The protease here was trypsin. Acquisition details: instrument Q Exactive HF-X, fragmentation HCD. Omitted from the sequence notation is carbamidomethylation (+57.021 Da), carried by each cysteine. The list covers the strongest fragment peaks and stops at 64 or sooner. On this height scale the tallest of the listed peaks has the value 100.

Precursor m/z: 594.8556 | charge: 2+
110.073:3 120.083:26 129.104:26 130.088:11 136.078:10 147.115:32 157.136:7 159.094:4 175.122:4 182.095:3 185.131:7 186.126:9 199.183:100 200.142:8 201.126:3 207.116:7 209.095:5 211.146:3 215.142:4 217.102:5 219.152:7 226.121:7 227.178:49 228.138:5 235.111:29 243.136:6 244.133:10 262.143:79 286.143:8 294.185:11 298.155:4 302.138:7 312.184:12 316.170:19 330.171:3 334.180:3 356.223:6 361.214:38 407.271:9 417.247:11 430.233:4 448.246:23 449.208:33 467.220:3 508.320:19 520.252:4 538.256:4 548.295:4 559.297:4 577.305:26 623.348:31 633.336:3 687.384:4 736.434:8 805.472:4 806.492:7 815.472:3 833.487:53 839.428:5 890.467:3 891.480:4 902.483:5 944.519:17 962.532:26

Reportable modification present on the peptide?
Yes, modified as follows: deamidation on N6.

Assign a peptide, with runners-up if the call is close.
LIEPLN[+0.9840]TLFK (99%)

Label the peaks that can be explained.
immonium F: 120.083
y1-18: 129.104
y1-17: 130.088
y1: 147.115
a2: 199.183
internal PL: 211.146
internal TL: 215.142
b2: 227.178
internal IE: 243.136
y2: 294.185
internal LN[+0.9840]T: 330.171
b3: 356.223
y3: 407.271
y7^2+: 417.247
y4: 508.320
y5: 623.348
internal PLN[+0.9840]TLF: 687.384
y6: 736.434
y7-18: 815.472
y7: 833.487
y8-18: 944.519
y8: 962.532

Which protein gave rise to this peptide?
GMP synthase [glutamine-hydrolyzing] (guaA, A0AB35FZ54, Leuconostoc gelidum), residues 363 to 372 (shared; other genes: 4).

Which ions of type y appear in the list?
y1, y2, y3, y4, y5, y6, y7 and y8.